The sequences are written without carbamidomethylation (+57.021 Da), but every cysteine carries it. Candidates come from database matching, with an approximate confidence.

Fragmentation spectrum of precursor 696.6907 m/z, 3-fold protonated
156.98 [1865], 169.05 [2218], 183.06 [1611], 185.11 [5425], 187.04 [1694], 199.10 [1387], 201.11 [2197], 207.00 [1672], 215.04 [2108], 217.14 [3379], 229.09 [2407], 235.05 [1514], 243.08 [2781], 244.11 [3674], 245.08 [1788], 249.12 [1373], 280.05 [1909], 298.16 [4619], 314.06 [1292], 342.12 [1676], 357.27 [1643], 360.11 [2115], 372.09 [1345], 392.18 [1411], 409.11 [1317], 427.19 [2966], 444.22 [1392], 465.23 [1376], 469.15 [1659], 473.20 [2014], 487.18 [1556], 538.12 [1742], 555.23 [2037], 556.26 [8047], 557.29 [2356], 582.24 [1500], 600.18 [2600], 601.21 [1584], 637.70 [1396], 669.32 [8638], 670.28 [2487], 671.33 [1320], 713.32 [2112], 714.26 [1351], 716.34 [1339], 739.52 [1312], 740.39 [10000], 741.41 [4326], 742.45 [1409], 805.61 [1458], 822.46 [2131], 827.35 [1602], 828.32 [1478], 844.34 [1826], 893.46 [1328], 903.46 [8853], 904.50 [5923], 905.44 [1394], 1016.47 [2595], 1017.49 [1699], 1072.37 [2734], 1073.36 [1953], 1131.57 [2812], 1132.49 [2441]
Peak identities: y1 at 185.11 | y2 at 298.16 | y3 at 427.19 | y4 at 556.26 | y5 at 669.32 | y6 at 740.39 | y7 at 903.46 | y9 at 1131.57 | b4 at 243.08 | b5 at 372.09 | b6 at 487.18 | b6++ at 244.11 | b7 at 600.18 | b8 at 713.32 | b9 at 844.34 | b11 at 1072.37 | b6-H2O at 469.15 | b7-H2O at 582.24 | b16-H2O++ at 822.46 | a4 at 215.04 | y8 or y18++ at 1016.47 | y4 13C at 557.29 | y5 13C at 670.28 | y6 13C at 741.41 | y7 13C at 904.50 | b11 13C at 1073.36 | y9 13C at 1132.49
ID: GAGGEDLIMLDIYAIEELR[+10.0083] (prob. 0.99)
Monoisotopic mass: 2087.0484 Da
Matched intensity: 62%
Cleavages seen: 15 of 18
Measured neutral mass: 2087.050 Da
Order not fixed by the main ion series: G1-G4

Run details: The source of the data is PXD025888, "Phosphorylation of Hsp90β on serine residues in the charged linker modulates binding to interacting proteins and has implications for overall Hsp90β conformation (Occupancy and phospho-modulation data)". Sample organism: Homo sapiens. What were the spectra measured on? Orbitrap Fusion. Fragments were measured at unit resolution, so match them within 0.5 m/z.